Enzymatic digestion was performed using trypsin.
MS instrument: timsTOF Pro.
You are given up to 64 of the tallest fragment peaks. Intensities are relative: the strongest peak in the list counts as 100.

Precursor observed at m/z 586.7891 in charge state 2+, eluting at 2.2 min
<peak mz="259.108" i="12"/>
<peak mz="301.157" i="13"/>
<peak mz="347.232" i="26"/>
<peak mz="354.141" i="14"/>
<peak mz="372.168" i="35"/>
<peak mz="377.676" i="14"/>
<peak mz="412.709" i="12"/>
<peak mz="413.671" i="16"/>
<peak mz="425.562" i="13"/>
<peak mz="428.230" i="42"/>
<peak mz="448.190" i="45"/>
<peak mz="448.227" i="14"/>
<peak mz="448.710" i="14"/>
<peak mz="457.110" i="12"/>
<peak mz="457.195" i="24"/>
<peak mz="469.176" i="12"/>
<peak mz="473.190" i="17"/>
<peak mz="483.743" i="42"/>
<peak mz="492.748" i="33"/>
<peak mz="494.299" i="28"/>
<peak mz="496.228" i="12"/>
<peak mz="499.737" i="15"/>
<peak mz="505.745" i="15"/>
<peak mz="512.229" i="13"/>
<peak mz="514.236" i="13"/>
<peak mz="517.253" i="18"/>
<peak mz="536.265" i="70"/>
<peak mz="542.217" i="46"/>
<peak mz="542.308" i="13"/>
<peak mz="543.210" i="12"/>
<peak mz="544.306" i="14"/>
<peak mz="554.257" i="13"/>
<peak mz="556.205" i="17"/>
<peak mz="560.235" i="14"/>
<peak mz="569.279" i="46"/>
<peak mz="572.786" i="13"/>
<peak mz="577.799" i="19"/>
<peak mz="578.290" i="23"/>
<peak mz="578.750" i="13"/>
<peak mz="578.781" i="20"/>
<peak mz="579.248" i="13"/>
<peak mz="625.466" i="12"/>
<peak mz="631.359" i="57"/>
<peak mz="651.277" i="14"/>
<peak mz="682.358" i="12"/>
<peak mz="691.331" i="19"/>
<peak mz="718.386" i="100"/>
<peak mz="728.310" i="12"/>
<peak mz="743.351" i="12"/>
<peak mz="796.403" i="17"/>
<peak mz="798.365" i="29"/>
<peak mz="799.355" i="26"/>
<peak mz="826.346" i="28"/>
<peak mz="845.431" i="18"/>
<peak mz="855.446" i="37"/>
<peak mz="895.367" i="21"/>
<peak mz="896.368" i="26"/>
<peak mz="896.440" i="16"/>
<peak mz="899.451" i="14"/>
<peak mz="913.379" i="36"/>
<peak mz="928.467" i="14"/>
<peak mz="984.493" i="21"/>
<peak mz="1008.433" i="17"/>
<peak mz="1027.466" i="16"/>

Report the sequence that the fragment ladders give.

The neutral mass of the precursor (m/z 586.7891, 2+) is 1171.564 Da.

In the y series, reading runs from the C-terminus and begins at water plus a proton (19.018):
y 347.232: +328.214 = residues left unassigned
y 494.299: +147.067 = F
y 631.359: +137.060 = H
y 718.386: +87.027 = S
y 855.446: +137.060 = H
y 984.493: +129.047 = E
What is left from the last y ion to MH+: 188.08 = a gap that may be G + M, or S + T (this step gives no order)

b ladder (N-terminus first), start = proton (1.007):
b 542.217: +541.210 = residues left unassigned
b 826.346: +284.129 = a gap that may be F + H (this step gives no order)
b 913.379: +87.033 = S
Gap from the last b ion to MH+ - H2O: 241.18 = a gap that may be K + L/I (this step gives no order)

These steps get as far as [gap 188.08]EHSHFS[gap 241.18], leaving the gaps open.

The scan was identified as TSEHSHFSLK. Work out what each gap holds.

TS accounts for the 188.08 gap (calc. 188.080).
LK accounts for the 241.18 gap (calc. 241.179).
The peptide's calculated mass is 1171.562 Da.

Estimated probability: 99%
Marked peaks: y3 = 347.23 | internal SEH = 354.14 | internal SHF = 372.17 | b7 2+ = 413.67 | y7 2+ = 428.23 | b8-H2O 2+ = 448.19 | b8 2+ = 457.20 | y8-H2O 2+ = 483.74 | y8 2+ = 492.75 | y4 = 494.30 | y9 2+ = 536.27 | b5 = 542.22 | y5 = 631.36 | y6 = 718.39 | b7 = 826.35 | y7 = 855.45 | b8-H2O = 895.37 | b8 = 913.38 | y8 = 984.49